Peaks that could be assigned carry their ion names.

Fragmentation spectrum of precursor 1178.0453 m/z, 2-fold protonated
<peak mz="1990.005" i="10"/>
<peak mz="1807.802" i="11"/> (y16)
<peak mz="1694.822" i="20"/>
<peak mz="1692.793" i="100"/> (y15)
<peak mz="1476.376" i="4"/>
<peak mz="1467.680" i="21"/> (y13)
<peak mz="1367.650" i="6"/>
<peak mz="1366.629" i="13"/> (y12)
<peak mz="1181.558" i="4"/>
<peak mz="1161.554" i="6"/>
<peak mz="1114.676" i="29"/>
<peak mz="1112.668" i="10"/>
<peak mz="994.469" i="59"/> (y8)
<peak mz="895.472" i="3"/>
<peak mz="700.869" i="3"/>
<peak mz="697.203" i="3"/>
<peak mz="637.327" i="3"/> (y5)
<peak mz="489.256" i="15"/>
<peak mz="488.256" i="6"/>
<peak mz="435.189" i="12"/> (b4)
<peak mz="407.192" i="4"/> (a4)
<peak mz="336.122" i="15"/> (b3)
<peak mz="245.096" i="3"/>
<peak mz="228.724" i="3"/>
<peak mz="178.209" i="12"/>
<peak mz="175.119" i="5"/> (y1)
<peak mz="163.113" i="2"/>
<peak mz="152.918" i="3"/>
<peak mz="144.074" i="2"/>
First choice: STM(ox)VLDPQTGESVPMEVAYER [90%]
PTMs: oxidation on M3; Molecular formula: C99H159N25O37S2; Calculated mass: 2354.0770 Da; Share of listed intensity explained: 63%; Organism: Trichoplusia ni

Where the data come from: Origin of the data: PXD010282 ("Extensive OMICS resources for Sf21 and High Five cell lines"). The study's record names Spodoptera frugiperda and Trichoplusia ni. The sample: strain: High Five; material: cells; extract: tryptic peptides, high pH reversed-phase prefractionated; method: MaxQuant Andromeda peak list, HCD FTMS. Protein cleavage by trypsin. Note that fragments of known charge are reported as if singly charged.